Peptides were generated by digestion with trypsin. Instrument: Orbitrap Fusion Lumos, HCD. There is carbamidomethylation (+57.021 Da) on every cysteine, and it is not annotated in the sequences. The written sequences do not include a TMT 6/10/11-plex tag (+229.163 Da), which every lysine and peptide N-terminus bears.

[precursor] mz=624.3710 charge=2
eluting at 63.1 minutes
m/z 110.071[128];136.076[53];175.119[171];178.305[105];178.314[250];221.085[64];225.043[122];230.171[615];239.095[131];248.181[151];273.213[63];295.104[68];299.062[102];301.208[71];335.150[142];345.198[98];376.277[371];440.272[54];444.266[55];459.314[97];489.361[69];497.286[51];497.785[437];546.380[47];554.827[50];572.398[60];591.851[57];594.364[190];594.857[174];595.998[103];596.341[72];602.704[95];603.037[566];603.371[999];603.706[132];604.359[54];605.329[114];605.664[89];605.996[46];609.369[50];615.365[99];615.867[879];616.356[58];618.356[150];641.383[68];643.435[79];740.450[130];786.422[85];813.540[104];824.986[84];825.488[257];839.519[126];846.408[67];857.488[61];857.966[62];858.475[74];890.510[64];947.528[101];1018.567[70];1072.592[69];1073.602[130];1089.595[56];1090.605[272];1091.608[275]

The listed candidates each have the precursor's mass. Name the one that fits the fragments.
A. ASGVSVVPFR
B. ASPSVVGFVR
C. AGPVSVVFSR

C
b and y ions that find a matching peak: 4 for A, 4 for B and 7 for C.

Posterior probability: 99%
Fragment ions: 230.171 tag ion, 175.119 y1, 740.450 b6, 839.519 b7, 947.528 y9, 615.365 precursor-H2O++, 301.208 b1, 641.383 b5, 890.510 y8, 273.213 a1